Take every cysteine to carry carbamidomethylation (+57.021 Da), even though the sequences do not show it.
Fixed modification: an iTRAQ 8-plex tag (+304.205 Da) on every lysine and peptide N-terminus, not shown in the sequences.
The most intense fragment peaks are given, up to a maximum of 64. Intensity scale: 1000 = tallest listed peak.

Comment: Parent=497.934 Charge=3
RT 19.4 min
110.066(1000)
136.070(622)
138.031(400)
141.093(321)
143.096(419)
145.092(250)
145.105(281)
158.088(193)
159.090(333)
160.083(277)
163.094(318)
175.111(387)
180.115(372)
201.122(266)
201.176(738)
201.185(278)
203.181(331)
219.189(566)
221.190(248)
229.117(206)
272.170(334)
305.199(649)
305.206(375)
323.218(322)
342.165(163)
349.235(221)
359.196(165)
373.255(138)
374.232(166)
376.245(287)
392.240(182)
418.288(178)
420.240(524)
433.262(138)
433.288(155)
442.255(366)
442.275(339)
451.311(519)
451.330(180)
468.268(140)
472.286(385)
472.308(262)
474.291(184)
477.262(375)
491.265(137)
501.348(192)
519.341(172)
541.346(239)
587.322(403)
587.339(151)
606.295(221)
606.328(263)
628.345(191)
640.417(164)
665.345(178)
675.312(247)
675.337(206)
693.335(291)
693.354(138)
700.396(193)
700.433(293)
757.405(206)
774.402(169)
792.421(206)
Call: DGESVLDLSPR, very high, 99%
Formula: C56[13C]7H106N17[15N]O23; Monoisotopic mass: 1490.7883 Da; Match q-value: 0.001; Source protein: Malic enzyme (Ahy_A03g014492, A0A445DXU1); Neutral mass: 1490.780 Da
Fragment ions: y(2)+ = 272.170, y(4)+ = 472.286, y(5)+ = 587.322, y(6)+ = 700.396, b(1)+ = 420.240, b(2)+ = 477.262, b(3)+ = 606.295, b(4)+ = 693.335, b(4)-H2O+ = 675.337, b(5)-H2O+ = 774.402, a(1)+ = 392.240

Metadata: The sample comes from Arachis hypogaea. Experimental condition: run type: fraction series; material: shell; extract: high-pH reversed-phase peptide fraction; itraq channels: mixed treatment conditions. Enzyme: trypsin. Spectra were acquired on TripleTOF 5600.